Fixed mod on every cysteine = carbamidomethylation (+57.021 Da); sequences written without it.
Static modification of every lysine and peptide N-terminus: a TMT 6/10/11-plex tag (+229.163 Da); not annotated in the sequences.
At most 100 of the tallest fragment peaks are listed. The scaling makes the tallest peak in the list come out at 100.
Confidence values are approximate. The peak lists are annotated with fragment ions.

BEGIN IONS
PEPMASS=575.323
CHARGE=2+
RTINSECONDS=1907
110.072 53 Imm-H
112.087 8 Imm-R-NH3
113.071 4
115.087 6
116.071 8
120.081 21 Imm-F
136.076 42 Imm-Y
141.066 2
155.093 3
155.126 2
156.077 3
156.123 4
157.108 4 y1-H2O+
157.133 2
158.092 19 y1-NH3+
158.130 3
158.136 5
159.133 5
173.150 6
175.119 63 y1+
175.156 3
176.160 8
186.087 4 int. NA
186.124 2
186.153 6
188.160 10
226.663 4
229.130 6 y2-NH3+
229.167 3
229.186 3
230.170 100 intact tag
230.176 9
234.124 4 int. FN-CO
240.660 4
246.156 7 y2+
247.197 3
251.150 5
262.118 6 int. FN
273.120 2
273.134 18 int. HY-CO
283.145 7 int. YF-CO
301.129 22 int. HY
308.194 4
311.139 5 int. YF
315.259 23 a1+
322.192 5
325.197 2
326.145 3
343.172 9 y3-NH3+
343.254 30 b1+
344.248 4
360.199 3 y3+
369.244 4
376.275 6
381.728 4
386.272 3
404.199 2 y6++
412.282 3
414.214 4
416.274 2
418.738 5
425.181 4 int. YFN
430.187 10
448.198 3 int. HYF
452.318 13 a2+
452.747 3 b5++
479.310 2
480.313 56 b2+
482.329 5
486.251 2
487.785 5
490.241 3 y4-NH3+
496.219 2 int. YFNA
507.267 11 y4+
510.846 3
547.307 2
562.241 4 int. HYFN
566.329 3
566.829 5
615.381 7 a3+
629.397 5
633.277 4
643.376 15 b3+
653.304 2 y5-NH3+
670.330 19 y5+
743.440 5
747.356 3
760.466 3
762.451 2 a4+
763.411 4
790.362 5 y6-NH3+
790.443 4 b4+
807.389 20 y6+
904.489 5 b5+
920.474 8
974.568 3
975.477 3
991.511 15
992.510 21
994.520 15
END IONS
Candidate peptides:
* LHYFNAR - 99%
Mods: only the fixed ones | Calculated mass: 1148.6294 Da | Explained intensity: 68% | Bonds covered: 6 of 6 | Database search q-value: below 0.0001 | From protein: Glutathione S-transferase A1 (GSTA1, P08263) | Residues: 7-13 | Measured neutral mass: 1148.631 Da | Residues the ladder does not order: none

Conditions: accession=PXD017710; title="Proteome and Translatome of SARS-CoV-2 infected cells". Taxon: Homo sapiens. Recorded for this sample: run type: fraction series; material: cells; fraction: 7. The proteins underwent trypsin digestion. Instrument used: Q Exactive HF. Fragmentation used: HCD.